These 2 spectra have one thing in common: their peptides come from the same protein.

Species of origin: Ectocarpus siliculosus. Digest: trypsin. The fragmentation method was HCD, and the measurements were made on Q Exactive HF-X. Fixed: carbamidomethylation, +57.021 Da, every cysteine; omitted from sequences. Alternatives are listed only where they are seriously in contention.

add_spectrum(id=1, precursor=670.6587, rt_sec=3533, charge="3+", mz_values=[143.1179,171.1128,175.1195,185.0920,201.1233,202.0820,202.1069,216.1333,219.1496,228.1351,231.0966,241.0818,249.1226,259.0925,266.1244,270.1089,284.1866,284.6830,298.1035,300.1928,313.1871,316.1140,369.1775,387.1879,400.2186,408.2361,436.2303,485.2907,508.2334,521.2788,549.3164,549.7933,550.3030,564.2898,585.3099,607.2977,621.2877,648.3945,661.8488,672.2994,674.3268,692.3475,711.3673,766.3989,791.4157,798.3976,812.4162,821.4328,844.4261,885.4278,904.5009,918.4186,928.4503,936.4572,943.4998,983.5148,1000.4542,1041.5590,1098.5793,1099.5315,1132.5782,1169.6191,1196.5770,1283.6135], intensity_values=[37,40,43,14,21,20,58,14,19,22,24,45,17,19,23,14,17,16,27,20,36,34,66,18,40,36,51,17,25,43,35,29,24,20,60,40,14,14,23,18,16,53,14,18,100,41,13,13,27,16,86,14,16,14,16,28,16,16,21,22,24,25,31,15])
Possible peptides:
* EEGVPSKSPVDTLYWM(ox)R - 0.99
Labelled peaks:
y1 175.12
y3 508.23
y6 885.43
y7 1000.45
y8 1099.53
y9 1196.58
y10 1283.61
y13++ 798.40
b2 259.09
b3 316.11
y4-CH4SO 607.30
y6-CH4SO 821.43
y7-CH4SO 936.46
y9-CH4SO 1132.58
y13-CH4SO++ 766.40
b2-H2O 241.08
b3-H2O 298.10
a2 231.10
internal PSK 313.19
internal PSKS 400.22

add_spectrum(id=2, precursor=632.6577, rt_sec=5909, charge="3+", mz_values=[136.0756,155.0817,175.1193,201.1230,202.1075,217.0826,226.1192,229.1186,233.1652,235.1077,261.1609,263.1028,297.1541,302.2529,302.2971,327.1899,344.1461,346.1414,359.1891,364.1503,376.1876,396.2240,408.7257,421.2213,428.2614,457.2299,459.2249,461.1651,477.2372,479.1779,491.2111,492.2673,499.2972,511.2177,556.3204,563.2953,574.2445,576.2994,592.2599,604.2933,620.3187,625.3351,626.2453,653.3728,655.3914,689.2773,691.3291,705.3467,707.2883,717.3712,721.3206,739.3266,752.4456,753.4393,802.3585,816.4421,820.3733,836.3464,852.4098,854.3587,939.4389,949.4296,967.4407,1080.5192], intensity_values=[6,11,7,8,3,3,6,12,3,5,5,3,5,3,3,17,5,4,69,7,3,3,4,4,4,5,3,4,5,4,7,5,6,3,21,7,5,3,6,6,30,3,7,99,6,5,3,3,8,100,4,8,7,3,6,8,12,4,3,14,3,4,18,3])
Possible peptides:
* IDIDFSEFIVPGAAVM(ox)R - 0.99
Labelled peaks:
y1 175.12
y3 421.22
y5 563.30
y6 620.32
y7 717.37
y7++ 359.19
y8 816.44
y8++ 408.73
b2 229.12
b4 457.23
b5 604.29
b6 691.33
b7 820.37
b8 967.44
b9 1080.52
y4-CH4SO 428.26
y5-CH4SO 499.30
y6-CH4SO 556.32
y7-CH4SO 653.37
y7-CH4SO++ 327.19
y8-CH4SO 752.45
b7-H2O 802.36
b8-H2O 949.43
a2 201.12
a5 576.30
internal PG 155.08
internal SE 217.08
internal PGA 226.12
internal FI-CO 233.17
internal FS 235.11
internal FI 261.16
internal DF 263.10
internal PGAA 297.15
internal DID 344.15
internal FSE-H2O 346.14
internal FSE 364.15
internal IDF 376.19
internal PGAAV 396.22
internal SEFI 477.24
internal DFSE 479.18
internal DIDF 491.21
internal FSEF 511.22

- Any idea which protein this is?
  Light harvesting complex protein (LHCP49, D7G3A4).

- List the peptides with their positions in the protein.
  IDIDFSEFIVPGAAVMR (70-86), EEGVPSKSPVDTLYWMR (87-103).

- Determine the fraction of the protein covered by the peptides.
  14% of the sequence (34 out of 236 residues).